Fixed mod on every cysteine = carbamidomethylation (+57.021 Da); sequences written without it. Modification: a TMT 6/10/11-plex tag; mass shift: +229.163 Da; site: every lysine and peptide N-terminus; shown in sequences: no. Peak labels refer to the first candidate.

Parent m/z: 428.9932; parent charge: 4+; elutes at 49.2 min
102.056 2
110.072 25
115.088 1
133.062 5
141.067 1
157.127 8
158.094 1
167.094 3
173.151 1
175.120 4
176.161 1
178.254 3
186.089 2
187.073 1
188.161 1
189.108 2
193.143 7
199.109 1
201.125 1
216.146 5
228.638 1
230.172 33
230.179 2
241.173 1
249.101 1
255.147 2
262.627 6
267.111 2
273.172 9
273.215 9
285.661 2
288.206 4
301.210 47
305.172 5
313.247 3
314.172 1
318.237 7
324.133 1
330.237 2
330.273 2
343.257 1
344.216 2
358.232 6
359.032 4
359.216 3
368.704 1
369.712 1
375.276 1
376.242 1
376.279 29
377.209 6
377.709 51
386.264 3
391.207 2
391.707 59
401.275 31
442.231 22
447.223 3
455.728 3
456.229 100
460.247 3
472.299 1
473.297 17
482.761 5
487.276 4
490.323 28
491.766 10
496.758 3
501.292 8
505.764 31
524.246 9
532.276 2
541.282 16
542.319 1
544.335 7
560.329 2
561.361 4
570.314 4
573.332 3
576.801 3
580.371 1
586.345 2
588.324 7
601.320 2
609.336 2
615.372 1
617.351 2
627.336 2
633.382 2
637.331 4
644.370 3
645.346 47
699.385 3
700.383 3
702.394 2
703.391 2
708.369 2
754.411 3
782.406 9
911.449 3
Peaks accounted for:
b(6)²⁺ 456.229
b(5)²⁺ 391.707
b(4) 645.346
whole tag 230.172
b(7)²⁺ 505.764
y(1) 376.279
y(2) 490.323
imm(H) 110.072
y(2)-NH3 473.297
b(8)²⁺ 541.282
b(5) 782.406
b(3) 588.324
y(3)-NH3 544.335
b(2) 487.276
b(3)-H2O 570.314
y(3) 561.361
b(6)-H2O²⁺ 447.223
b(6) 911.449
b(7)-H2O²⁺ 496.758
b(1) 359.216
b(9)²⁺ 576.801
a(5) 754.411
a(4) 617.351
b(4)-H2O 627.336
int(HE) 267.111
a(3) 560.329
int(AN) 186.089
imm(E) 102.056
b(8)-H2O²⁺ 532.276
y(4)-NH3 615.372
int(HE-H2O) 249.101
int(AN-CO) 158.094
int(GHE) 324.133
Proposed sequence: EQTGHEVAAANK
Confidence in the match: 0.99
Other possibilities: none
PTMs: only the fixed ones | Formula: C67[13C]8H123N19[15N]2O24 | Explained intensity: 56% | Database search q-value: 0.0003 | From protein: Methyl-accepting chemotaxis sensory transducer (Dhaf_3774, B8FRN0) | Protein's organism: Desulfitobacterium hafniense | Observed mass: 1711.944 Da | Order not fixed by the main ion series: none

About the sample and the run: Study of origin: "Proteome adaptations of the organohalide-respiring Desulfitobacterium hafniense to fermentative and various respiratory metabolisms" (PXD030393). The sample is from Desulfitobacterium hafniense DCB-2. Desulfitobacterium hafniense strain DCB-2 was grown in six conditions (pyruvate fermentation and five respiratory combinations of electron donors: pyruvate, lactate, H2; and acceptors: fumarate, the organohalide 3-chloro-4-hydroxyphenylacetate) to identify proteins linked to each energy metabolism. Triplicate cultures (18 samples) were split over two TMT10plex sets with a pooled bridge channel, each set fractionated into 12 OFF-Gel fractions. Experimental condition: strain: DCB-2; material: cells; extract: OFF-Gel peptide fraction; fraction: 05. The digestion used trypsin. Mass spectrometer: Orbitrap Fusion Lumos. Fragmentation method: HCD.